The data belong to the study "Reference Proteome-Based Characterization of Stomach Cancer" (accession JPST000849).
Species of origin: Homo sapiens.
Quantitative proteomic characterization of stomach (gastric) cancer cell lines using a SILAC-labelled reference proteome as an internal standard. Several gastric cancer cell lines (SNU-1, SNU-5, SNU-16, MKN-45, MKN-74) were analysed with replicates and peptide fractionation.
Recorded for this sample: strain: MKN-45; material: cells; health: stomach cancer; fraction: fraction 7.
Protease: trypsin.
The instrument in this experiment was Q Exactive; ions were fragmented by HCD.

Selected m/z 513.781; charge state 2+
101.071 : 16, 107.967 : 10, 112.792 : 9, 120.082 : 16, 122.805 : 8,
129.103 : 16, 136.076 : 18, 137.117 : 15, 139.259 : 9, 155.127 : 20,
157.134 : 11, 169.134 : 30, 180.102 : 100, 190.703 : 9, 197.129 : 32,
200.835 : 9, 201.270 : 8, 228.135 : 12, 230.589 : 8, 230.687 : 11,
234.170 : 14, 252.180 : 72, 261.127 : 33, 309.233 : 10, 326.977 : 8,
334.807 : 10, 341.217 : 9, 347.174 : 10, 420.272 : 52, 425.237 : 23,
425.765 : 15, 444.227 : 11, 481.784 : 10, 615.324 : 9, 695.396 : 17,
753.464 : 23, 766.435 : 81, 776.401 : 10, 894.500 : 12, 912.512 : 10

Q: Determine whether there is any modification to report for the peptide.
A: Yes, list oxidation on M2 and a heavy SILAC label on K9.

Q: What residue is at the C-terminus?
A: K (lysine).

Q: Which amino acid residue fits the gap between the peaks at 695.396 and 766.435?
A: The gap comes to 71.039. The residue that fits is alanine (A), residue mass 71.037.

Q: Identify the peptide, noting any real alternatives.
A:
- LM(ox)AFQPAPK(+8) (0.99)

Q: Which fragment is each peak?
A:
Q immonium	101.07
F immonium	120.08
y(1)-H2O	137.12
y(1)	155.13
b(2)-CH4SO	197.13
y(2)-H2O	234.17
y(2)	252.18
b(2)	261.13
internal-AFQ	347.17
y(4)	420.27
internal-AFQP	444.23
prec-CH4SO^2	481.78
y(6)	695.40
y(7)	766.44

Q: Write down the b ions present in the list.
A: b2.

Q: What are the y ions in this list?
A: y1, y2, y4, y6 and y7.

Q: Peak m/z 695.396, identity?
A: The identity of the m/z 695.396 peak is y(6): the last 6 residues (FQPAPK), charge 1+.